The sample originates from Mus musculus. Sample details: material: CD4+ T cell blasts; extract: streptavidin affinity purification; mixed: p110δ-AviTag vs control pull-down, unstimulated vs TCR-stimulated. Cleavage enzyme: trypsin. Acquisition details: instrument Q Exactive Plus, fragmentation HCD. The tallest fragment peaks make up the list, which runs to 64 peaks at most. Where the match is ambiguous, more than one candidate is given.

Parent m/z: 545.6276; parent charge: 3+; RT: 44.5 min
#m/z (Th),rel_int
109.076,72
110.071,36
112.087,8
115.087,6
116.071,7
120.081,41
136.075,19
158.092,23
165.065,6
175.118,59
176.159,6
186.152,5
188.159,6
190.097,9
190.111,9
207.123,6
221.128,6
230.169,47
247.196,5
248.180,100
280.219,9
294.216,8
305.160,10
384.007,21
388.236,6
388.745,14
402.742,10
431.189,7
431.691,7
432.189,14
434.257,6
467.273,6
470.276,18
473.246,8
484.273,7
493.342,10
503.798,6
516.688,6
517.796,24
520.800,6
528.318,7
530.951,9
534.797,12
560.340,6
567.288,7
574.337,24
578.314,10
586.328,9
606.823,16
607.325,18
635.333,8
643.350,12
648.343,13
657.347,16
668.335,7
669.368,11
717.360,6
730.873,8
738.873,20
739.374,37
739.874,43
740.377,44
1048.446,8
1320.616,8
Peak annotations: {"112.087": "immonium R-NH3", "120.081": "immonium F", "136.075": "immonium Y", "158.092": "y1-NH3", "175.118": "y1", "230.169": "cleaved tag", "294.216": "b1^2", "305.160": "y2-NH3", "402.742": "b3^2", "484.273": "b4^2", "534.797": "b5^2", "567.288": "y5", "578.314": "b6^2", "606.823": "b7^2", "607.325": "b7^2 isotope", "648.343": "b8-H2O^2", "657.347": "b8^2", "668.335": "y6", "1048.446": "y9"}
Candidates: {"(tmt)-K(tmt)GC(cam)YTSGTFR": "secure"}
Modified residues: a TMT 6/10/11-plex tag on the N-terminus, a TMT 6/10/11-plex tag on K1 and carbamidomethylation on C3; Formula: C66[13C]8H117N17[15N]2O20S; Monoisotopic mass: 1633.8652 Da; Precursor error: -2.6 ppm; Share of listed intensity explained: 33%; Neutral mass: 1633.861 Da; Stretches of unproven order: G2-C3